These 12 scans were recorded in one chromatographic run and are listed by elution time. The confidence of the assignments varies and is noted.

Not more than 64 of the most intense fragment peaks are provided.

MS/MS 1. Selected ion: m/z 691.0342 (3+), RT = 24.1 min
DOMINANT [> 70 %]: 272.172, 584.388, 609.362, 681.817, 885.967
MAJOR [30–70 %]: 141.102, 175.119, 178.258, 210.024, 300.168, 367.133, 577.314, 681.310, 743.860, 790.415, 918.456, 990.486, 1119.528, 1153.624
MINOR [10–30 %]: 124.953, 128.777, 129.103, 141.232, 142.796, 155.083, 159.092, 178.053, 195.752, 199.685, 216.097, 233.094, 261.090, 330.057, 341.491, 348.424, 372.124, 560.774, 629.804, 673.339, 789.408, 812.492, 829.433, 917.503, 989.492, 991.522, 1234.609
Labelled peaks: 584.388 = y5, 812.492 = y7, 1153.624 = y10, 577.314 = y10++, 885.967 = y15++, 300.168 = b2, 629.804 = b10++, 743.860 = b12++, 129.103 = y1-H2O, 272.172 = a2, 159.092 = imm. W
Assignment: LWNTKHHPEDVEPALRK with an M+1 precursor (probable, 85%)
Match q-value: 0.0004

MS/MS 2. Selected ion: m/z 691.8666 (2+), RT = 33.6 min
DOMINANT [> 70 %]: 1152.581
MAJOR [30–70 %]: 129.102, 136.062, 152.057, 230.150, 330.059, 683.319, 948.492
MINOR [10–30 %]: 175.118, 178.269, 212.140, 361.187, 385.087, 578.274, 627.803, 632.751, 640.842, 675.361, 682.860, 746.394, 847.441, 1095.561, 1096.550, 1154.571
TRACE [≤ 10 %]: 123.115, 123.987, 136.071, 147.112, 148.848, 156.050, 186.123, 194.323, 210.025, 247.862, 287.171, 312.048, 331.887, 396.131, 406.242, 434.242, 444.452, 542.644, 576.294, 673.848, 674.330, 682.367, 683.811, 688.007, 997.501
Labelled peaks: 175.118 = y1, 576.294 = y4, 675.361 = y5, 746.394 = y6, 847.441 = y7, 948.492 = y8, 1095.561 = y9, 1152.581 = y10, 640.842 = y11++, 230.150 = b2, 287.171 = b3, 434.242 = b4, 212.140 = b2-H2O, 406.242 = a4, 682.367 = precursor-H2O++, 682.860 = precursor-NH3++, 186.123 = int(KG)
Assignment: TKGFTTAVQC(cam)LR with an M+1 precursor (confident, 99%)
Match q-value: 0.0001
From protein: 1-acyl-sn-glycerol-3-phosphate acyltransferase gamma (Agpat3, Q9D517)
Taxon: Mus musculus

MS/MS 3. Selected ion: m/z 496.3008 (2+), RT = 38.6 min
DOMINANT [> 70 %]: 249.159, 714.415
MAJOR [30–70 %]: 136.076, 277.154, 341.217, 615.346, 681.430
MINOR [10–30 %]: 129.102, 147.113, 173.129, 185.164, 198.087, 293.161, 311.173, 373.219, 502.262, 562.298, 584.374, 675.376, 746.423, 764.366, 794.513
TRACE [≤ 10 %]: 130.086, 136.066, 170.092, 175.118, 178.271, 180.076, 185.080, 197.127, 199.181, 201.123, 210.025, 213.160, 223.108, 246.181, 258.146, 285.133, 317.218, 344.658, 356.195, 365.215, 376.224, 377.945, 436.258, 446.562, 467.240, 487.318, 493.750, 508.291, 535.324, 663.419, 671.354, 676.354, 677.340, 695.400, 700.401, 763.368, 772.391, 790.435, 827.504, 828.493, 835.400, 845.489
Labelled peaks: 147.113 = y1, 246.181 = y2, 317.218 = y3, 584.374 = y6, 681.430 = y7, 341.217 = y7++, 794.513 = y8, 198.087 = b2, 311.173 = b3, 562.298 = b6, 675.376 = b7, 746.423 = b8, 845.489 = b9, 129.102 = y1-H2O, 130.086 = y1-NH3, 180.076 = b2-H2O, 293.161 = b3-H2O, 170.092 = a2, 365.215 = int(LPPG), 436.258 = int(PPGLA), 535.324 = int(PPGLAV)
Assignment: QS(-h2o)LPPGLAVK (probable, 90%)
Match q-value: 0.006
From protein: Large ribosomal subunit protein eL38 (Rpl38, Q9JJI8)
Taxon: Mus musculus

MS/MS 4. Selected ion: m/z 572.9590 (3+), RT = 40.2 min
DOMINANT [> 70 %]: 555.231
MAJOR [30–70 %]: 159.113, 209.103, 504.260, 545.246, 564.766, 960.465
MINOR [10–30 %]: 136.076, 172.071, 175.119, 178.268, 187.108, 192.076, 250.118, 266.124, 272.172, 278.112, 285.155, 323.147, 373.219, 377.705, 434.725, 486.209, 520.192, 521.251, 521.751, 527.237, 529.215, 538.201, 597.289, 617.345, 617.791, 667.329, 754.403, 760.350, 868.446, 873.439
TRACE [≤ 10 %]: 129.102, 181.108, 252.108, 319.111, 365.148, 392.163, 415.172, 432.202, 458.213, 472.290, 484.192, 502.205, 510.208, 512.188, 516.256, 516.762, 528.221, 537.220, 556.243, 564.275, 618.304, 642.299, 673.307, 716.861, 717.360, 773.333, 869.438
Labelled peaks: 175.119 = y1, 516.762 = y8++, 617.791 = y10++, 667.329 = y11++, 716.861 = y12++, 172.071 = b2, 285.155 = b3, 717.360 = y12++ M+1
Assignment: NGLVVSN(deam)GQTWKEQR (likely, 70%)

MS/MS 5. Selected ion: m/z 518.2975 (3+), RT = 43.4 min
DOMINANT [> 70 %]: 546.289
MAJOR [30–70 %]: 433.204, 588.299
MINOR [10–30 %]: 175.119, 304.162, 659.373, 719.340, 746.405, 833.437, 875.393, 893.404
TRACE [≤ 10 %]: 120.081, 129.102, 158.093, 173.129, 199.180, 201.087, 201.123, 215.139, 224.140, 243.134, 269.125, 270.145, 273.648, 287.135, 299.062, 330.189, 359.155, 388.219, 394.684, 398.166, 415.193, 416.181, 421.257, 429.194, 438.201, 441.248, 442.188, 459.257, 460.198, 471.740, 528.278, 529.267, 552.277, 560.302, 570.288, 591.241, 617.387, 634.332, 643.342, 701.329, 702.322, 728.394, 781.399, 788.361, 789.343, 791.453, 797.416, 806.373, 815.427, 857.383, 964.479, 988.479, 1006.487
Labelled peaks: none made
Assignment: unassigned

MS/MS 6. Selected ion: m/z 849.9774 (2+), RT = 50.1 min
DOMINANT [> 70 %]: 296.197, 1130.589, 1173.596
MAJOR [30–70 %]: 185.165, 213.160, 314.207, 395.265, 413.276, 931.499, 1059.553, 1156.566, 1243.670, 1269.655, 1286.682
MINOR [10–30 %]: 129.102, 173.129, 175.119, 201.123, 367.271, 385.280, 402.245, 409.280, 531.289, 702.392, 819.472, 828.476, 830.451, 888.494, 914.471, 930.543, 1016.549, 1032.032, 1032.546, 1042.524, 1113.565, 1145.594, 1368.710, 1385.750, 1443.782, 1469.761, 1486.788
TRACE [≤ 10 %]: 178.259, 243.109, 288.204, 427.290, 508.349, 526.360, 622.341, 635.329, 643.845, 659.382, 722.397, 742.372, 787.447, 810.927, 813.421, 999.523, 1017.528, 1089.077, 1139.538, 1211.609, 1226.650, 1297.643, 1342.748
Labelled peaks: 175.119 = y1, 288.204 = y2, 402.245 = y3, 531.289 = y4, 702.392 = y5, 830.451 = y6, 931.499 = y7, 1059.553 = y8, 1173.596 = y9, 1286.682 = y10, 643.845 = y10++, 1385.750 = y11, 1486.788 = y12, 213.160 = b2, 314.207 = b3, 413.276 = b4, 526.360 = b5, 813.421 = y6-NH3, 914.471 = y7-NH3, 1042.524 = y8-NH3, 1156.566 = y9-NH3, 1269.655 = y10-NH3, 635.329 = y10-NH3++, 1469.761 = y12-NH3, 296.197 = b3-H2O, 395.265 = b4-H2O, 508.349 = b5-H2O, 185.165 = a2, 385.280 = a4, 173.129 = int(TV-CO), 201.123 = int(TV), 243.109 = int(NQ), 427.290 = int(LTVI)
Assignment: VLTVINQTQK(carb)ENLR (probable, 90%)
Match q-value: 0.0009
From protein: Large ribosomal subunit protein uL29 (Rpl35, Q6ZWV7)
Taxon: Mus musculus

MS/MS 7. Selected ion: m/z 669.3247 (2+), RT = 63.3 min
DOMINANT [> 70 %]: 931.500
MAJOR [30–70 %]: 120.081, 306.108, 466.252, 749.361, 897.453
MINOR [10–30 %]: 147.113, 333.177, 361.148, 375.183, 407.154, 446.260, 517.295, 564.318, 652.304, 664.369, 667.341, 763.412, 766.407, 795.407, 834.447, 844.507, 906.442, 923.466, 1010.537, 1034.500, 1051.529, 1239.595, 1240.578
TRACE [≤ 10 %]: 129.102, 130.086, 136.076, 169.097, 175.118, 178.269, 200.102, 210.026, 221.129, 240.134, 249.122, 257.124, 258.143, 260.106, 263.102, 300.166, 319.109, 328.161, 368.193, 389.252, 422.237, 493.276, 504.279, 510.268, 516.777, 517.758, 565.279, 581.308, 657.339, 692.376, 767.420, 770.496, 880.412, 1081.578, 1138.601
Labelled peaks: 147.113 = y1, 422.237 = y3, 493.276 = y4, 564.318 = y5, 692.376 = y6, 763.412 = y7, 834.447 = y8, 931.500 = y9, 466.252 = y9++, 516.777 = y10++, 306.108 = b2, 407.154 = b3, 129.102 = y1-H2O, 130.086 = y1-NH3, 258.143 = y2-NH3, 581.308 = y11-H2O++, 240.134 = int(PAA), 368.193 = int(PAAQ), 510.268 = int(PAAQAA), 120.081 = imm. F
Assignment: (carb)-DFTPAAQAAFQK (likely, 80%)

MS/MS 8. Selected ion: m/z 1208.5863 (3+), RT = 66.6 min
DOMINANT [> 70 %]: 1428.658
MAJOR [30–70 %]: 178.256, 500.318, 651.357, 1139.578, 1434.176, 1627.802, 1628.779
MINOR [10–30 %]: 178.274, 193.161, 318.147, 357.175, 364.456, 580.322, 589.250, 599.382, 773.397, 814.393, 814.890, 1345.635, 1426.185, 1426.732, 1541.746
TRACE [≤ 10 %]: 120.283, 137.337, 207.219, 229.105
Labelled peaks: 500.318 = y4, 599.382 = y5, 1627.802 = y15, 814.393 = y15++, 1139.578 = y23++, 357.175 = b3, 773.397 = b7, 1345.635 = b13, 318.147 = int(GLM(ox)), 814.890 = y15++ M+1
Assignment: IQDVGLM(ox)PMGGMVPGPVSAAAPASEAAEEEDVPKQK with an M+1 precursor (possible, 50%) or IQDVGLMPM(ox)GGMVPGPVSAAAPASEAAEEEDVPKQK with an M+1 precursor (unlikely, 5%)
Positional isomers that this scan does not fully resolve.

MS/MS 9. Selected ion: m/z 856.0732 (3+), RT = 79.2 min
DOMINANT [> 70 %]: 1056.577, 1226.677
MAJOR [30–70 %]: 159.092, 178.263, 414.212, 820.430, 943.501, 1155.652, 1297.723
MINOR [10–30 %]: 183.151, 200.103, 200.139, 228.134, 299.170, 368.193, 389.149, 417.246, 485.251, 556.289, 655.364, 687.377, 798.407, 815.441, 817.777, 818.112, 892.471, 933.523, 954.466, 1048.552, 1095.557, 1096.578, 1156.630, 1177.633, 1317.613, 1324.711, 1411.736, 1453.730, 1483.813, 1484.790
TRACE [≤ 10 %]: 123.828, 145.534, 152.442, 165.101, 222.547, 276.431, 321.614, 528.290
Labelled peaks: 1095.557 = y9, 1324.711 = y11, 1453.730 = y12, 299.170 = b3
Assignment: LGQLENC(cam)HC(cam)EKTC(cam)QVSGLLYR with an M+1 precursor (possible, 60%)

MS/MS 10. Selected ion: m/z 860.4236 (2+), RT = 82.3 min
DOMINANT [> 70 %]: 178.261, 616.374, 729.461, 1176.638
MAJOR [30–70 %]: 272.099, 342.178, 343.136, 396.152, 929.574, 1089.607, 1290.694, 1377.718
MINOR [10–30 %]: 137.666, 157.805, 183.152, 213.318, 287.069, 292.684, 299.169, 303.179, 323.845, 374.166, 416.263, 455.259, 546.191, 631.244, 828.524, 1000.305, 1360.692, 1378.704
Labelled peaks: 303.179 = y3, 416.263 = y4, 616.374 = y6, 729.461 = y7, 828.524 = y8, 929.574 = y9, 1089.607 = y10, 1176.638 = y11, 1290.694 = y12, 1377.718 = y13, 272.099 = b3, 343.136 = b4, 631.244 = b7, 1360.692 = y13-NH3
Assignment: (carb)-GGNASNSC(cam)TVLSLLGAR (probable, 85%)
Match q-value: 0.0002
From protein: Ketohexokinase (Khk, P97328)
Taxon: Mus musculus

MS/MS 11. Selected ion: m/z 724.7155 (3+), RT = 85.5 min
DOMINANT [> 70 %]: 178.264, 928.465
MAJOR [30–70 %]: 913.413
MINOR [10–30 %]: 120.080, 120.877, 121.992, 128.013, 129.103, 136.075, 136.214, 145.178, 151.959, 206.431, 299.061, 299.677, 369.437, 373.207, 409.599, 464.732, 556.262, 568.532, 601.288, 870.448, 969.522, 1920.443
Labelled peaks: 373.207 = y3, 928.465 = y8, 464.732 = y8++, 870.448 = b8, 129.103 = y1-H2O, 556.262 = int(PLETD), 120.080 = imm. F
Assignment: AKAEGLWNLFLPLETDPEK with an M+1 precursor (possible, 60%)

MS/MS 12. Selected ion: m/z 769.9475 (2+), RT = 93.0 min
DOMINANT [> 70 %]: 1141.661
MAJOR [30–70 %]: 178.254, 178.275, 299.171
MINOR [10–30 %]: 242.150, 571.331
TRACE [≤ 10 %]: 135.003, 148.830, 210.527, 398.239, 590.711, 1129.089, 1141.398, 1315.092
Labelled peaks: 1141.661 = y11, 571.331 = y11++, 242.150 = b2, 299.171 = b3, 398.239 = b4
Assignment: (carb)-VVGVPVALDLITSGR (possible, 40%)

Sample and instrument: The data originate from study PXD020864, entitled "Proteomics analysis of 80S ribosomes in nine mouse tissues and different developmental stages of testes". The sample analysed here came from Mus musculus. Recorded for this sample: material: kidney; time: adult; extract: 80S ribosome (monosome) proteins. Digestion enzyme: trypsin. Peptides were fragmented with HCD and the spectra were recorded on Orbitrap Fusion Lumos.